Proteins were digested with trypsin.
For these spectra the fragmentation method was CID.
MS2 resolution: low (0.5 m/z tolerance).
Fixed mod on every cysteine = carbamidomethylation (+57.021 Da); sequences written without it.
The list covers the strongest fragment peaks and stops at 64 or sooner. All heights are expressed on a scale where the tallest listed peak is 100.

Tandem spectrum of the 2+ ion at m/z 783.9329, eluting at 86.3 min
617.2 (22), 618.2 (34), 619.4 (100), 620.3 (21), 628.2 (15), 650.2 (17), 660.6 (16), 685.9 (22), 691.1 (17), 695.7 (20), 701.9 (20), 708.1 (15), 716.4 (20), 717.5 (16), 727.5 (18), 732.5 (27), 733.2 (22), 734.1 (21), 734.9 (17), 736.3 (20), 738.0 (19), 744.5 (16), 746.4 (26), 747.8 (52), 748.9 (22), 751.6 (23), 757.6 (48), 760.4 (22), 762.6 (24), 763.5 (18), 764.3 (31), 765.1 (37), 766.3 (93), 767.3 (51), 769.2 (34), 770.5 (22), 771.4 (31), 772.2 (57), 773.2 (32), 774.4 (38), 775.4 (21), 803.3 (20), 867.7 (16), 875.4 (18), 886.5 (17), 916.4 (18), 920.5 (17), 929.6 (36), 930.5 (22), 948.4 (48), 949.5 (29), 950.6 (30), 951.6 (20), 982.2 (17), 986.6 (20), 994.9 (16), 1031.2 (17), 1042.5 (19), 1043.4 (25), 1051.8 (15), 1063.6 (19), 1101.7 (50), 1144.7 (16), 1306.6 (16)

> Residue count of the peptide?
A total of 14 residues.

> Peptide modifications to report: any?
Yes, this peptide carries oxidation on M7.

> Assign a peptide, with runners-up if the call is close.
LFGADLM[Oxidation]AIPVLYK - secure, 99%

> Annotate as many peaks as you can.
617.2 → b6
619.4 → y5
620.3 → y5 M+1
727.5 → y13^2
732.5 → y6
746.4 → b7-H2O
764.3 → b7
948.4 → b9
949.5 → b9 M+1
950.6 → y8
951.6 → y8 M+1
1063.6 → y9
1144.7 → b11
1306.6 → y12

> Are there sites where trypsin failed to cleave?
Missed sites: 0.

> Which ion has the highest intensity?
m/z 619.4 is labelled y5, which refers to the last 5 residues (PVLYK), charge 1+.